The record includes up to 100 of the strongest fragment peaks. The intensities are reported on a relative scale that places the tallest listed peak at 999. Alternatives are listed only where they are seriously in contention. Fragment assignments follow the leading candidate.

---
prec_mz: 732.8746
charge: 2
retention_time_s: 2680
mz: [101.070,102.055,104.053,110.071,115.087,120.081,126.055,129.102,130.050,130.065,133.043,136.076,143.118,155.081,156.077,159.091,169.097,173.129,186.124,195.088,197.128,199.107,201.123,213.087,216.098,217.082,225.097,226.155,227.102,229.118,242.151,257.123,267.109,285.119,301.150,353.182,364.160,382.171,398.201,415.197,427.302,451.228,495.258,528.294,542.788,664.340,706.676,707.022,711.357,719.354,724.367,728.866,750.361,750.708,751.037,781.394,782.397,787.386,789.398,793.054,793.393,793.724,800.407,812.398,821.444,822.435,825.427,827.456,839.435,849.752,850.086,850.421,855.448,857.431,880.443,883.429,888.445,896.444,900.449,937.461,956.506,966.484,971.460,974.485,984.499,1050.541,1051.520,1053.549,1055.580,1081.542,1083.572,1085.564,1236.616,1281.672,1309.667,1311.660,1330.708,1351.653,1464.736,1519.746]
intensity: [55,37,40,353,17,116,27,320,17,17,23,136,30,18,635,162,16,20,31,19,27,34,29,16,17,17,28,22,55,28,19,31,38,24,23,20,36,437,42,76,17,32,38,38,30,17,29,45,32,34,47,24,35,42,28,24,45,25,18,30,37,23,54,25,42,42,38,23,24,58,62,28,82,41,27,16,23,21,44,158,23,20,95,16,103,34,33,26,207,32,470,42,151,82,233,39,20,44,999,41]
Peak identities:
| m/z | ion |
|---|---|
| 156.077 | y(1) +H |
| 285.119 | y(2) +E |
| 382.171 | y(3) +P |
| 800.407 | y(6) +RYV |
| 937.461 | y(7) +H |
| 1050.541 | y(8) +I |
| 1236.616 | y(9) +W |
| 1351.653 | y(10) +D |
| 229.118 | b(2) +LD |
| 415.197 | b(3) +W |
| 821.444 | b(6) +IHR |
| 984.499 | b(7) +Y |
| 1083.572 | b(8) +V |
| 1309.667 | b(10) +PE |
| 267.109 | y(2)-18 |
| 364.160 | y(3)-18 |
| 782.397 | y(6)-18 |
| 201.123 | a(2) |
| 956.506 | a(7) |
| 1055.580 | a(8) |
| 1281.672 | a(10) |
| 1464.736 | prec |
| 197.128 | internal-VP |
| 199.107 | internal-PE-28 |
| 227.102 | internal-PE |
| 102.055 | E immonium |
| 110.071 | H immonium |
| 136.076 | Y immonium |
| 159.091 | W immonium |
Proposed sequence: LDWIHRYVPEH
Probability: 99%
PTMs: none | Formula: C69H97N19O17 | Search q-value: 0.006 | From protein: Tryptase beta-2 (Tpsb2, P21845) | Location: 265-275 | Measured neutral mass: 1463.735 Da | Residues whose order the peaks leave open: none

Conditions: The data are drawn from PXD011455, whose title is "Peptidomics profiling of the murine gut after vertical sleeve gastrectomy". Organism(s): Mus musculus. Recorded for this sample: extract: 80% acetonitrile supernatant, HLB solid phase extraction, reduced and alkylated peptides. Undigested sample; no protease applied. Spectrometer: Q Exactive.